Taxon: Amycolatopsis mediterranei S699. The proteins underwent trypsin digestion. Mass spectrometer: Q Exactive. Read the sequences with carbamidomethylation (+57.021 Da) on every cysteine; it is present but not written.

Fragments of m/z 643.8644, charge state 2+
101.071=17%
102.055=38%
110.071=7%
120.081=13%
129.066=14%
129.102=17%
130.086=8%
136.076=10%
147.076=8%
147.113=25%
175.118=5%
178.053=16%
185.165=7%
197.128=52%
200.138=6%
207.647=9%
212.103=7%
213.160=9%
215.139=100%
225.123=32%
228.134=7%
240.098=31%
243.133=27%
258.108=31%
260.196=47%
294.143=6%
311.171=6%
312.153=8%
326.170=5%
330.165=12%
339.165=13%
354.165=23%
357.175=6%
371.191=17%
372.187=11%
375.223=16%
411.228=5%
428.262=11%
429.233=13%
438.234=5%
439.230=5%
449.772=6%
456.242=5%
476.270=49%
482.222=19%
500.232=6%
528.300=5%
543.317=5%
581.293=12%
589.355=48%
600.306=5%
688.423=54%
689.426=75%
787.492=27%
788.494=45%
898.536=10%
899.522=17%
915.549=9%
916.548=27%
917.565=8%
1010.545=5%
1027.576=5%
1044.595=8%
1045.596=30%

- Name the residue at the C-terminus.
  It is lysine (K).

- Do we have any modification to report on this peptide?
  No, none.

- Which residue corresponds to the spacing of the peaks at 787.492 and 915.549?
  The separation is 128.057, consistent with glutamine (Q) at residue mass 128.059.

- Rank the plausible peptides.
  ELEQVVITDLK 99%

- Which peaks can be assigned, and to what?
  y1+ +K (147.113), y2+ +L (260.196), y3+ +D (375.223), y4+ +T (476.270), y5+ +I (589.355), y6+ +V (688.423), y7+ +V (787.492), y8+ +Q (915.549), y9+ +E (1044.595), b2+ +EL (243.133), b4+ +EQ (500.232), y1-H2O+ (129.102), y1-NH3+ (130.086), b2-H2O+ (225.123), b3-H2O+ (354.165), b4-H2O+ (482.222), b5-H2O+ (581.293), a1+ (102.055), a2+ (215.139), VI-CO internal (185.165), QV-CO internal (200.138), VI internal (213.160), QV internal (228.134), EQ-H2O internal (240.098), EQ internal (258.108), ITD-H2O internal (312.153), ITD internal (330.165), EQV-H2O internal (339.165), EQV internal (357.175), LEQ internal (371.191), VITD internal (429.233), EQVV internal (456.242), immonium Q (101.071)